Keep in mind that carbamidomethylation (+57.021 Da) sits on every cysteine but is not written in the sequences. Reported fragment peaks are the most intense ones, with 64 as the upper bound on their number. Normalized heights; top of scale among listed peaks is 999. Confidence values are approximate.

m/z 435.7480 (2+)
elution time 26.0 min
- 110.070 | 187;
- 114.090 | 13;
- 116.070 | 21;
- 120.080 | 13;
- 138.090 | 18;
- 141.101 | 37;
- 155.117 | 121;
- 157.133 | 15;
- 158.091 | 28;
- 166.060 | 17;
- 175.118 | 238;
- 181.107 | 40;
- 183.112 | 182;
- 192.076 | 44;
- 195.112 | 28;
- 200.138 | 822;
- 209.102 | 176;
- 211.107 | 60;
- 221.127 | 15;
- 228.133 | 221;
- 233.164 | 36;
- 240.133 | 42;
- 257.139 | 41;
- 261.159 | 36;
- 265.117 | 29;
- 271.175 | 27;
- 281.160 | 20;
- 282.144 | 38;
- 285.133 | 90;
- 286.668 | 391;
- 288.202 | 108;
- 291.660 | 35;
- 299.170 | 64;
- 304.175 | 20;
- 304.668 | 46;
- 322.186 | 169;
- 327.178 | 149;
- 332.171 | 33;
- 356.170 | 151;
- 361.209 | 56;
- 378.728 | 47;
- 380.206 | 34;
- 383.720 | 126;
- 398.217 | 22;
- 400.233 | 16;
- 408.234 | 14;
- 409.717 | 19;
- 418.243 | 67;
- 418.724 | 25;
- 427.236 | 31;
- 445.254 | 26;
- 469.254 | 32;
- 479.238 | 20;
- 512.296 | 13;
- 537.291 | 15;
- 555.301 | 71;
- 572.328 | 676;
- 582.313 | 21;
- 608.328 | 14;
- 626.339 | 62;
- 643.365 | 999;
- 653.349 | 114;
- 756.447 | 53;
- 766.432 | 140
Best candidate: NLAHFLR (secure, 99%)
Explained intensity: 77%
Backbone bonds with an ion: 5 of 6
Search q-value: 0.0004
Protein: OstA family protein (Fjoh_2592, A5FGP3)
Residues: 216-222
Species: Flavobacterium johnsoniae
Measured neutral mass: 869.481 Da
Fragment matches: 110.070 (immonium H) | 120.080 (immonium F) | 158.091 (y1-17) | 175.118 (y1) | 181.107 (int. AH-28) | 200.138 (a2) | 209.102 (int. AH) | 211.107 (b2-17) | 228.133 (b2) | 233.164 (int. FL-28) | 257.139 (int. HF-28) | 261.159 (int. FL) | 271.175 (a3) | 281.160 (b3-18) | 282.144 (b3-17) | 285.133 (int. HF) | 286.668 (y4(2+)) | 288.202 (y2) | 299.170 (b3) | 322.186 (y5(2+)) | 356.170 (int. AHF) | 378.728 (y6(2+)) | 398.217 (int. HFL) | 418.243 (y3-17) | 427.236 (precursor-17(2+)) | 469.254 (int. LAHF) | 555.301 (y4-17) | 572.328 (y4) | 626.339 (y5-17) | 643.365 (y5) | 756.447 (y6)

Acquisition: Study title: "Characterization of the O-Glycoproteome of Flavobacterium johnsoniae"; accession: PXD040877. Organism(s): Flavobacterium johnsoniae UW101. Sample conditions: strain: UW101; material: soluble fraction; extract: SDS-PAGE gel bands, trypsin digest. Digestion protease: trypsin. Instrument = Orbitrap Fusion Lumos.